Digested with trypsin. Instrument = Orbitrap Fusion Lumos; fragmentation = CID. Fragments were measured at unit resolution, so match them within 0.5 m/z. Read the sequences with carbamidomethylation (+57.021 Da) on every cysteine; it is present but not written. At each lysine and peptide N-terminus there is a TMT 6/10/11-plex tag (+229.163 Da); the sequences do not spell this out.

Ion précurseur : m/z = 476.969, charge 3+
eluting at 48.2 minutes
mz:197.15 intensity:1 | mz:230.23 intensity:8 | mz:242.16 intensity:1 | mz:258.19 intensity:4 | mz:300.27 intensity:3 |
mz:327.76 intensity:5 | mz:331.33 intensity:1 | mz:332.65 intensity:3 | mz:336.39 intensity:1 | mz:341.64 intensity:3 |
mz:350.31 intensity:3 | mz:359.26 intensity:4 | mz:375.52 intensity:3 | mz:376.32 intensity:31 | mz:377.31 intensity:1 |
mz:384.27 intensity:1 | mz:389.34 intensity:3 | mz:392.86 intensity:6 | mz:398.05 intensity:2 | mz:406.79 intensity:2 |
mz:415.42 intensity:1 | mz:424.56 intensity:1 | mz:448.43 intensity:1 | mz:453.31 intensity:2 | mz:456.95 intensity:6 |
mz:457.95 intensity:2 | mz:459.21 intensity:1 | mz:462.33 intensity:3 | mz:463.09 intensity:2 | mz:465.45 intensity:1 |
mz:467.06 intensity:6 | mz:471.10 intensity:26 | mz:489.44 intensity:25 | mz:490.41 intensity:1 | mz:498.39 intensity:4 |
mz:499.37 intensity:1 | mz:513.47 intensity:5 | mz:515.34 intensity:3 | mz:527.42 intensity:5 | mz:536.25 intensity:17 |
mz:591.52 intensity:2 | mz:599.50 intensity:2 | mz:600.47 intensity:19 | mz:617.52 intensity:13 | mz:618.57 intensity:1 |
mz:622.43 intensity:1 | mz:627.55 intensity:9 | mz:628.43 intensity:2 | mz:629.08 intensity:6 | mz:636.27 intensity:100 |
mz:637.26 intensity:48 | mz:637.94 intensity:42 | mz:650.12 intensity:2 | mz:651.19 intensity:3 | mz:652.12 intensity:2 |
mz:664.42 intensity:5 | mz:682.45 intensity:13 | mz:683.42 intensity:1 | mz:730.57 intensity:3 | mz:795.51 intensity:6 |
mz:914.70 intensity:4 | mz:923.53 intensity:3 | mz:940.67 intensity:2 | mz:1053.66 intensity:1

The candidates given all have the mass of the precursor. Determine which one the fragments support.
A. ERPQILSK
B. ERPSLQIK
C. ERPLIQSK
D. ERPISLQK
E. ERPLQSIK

Answer: B, ERPSLQIK.

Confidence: 99%
Annotation:
- y1+, 376.32
- y2+, 489.44
- y3+, 617.52
- y4+, 730.57
- y6+, 914.70
- y7++, 536.25
- b1+, 359.26
- b2+, 515.34
- b2++, 258.19
- b4++, 350.31
- b5++, 406.79
- b6+, 940.67
- b7+, 1053.66
- y3-NH3+, 600.47
- b2-NH3+, 498.39
- b4-NH3+, 682.45
- b5-NH3+, 795.51
- y1+ iso1, 377.31
- y2+ iso1, 490.41
- b2-NH3+ iso1, 499.37
- y3+ iso1, 618.57
- b4-NH3+ iso1, 683.42